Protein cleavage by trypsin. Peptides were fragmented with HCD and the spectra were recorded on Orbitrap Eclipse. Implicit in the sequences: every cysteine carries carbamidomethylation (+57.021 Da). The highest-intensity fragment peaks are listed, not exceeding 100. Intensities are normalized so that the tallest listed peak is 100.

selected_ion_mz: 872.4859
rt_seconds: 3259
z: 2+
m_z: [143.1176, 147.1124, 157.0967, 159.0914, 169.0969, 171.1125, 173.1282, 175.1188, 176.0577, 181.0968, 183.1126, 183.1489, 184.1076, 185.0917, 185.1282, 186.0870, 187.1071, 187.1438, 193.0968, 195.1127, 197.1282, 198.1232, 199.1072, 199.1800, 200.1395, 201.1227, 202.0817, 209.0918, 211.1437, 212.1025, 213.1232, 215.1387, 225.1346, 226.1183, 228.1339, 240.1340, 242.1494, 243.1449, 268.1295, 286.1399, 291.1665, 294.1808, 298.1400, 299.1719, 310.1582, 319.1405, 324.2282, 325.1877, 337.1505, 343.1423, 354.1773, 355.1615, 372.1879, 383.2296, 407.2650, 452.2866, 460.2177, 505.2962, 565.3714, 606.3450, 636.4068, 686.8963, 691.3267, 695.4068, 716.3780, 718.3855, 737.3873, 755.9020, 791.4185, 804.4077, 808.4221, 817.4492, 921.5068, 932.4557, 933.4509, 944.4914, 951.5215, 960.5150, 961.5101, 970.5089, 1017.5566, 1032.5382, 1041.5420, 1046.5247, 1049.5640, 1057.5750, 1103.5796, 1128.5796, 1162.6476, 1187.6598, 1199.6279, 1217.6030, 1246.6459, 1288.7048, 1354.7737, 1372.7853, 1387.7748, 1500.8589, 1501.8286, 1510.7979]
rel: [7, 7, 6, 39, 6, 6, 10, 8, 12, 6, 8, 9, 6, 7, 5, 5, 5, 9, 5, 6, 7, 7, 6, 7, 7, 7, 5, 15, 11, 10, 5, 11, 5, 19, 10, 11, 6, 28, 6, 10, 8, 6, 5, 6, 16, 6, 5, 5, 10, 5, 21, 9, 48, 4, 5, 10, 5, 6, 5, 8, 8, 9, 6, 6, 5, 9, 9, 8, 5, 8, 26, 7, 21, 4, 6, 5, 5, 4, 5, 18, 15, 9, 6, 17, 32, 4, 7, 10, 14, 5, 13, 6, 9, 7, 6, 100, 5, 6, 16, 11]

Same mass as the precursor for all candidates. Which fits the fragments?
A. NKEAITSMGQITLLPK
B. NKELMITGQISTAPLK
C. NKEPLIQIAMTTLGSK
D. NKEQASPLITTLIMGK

The answer is NKEPLIQIAMTTLGSK, option C.

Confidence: 99%
Marked peaks: 1372.7853: y13; 372.1879: b3; 1049.5640: y10; 243.1449: b2; 808.4221: y8; 921.5068: y9; 354.1773: b3-H2O; 226.1183: b2-NH3; 1501.8286: y14; 1162.6476: y11; 452.2866: PLIQ internal; 737.3873: y7; 686.8963: y13²⁺; 355.1615: b3-NH3; 1032.5382: y10-NH3; 606.3450: y6; 636.4068: PLIQIA internal; 291.1665: y3; 147.1124: y1; 1354.7737: y13-H2O; 695.4068: b6; 505.2962: y5; 565.3714: PLIQI internal; 324.2282: PLI internal; 225.1346: b2-H2O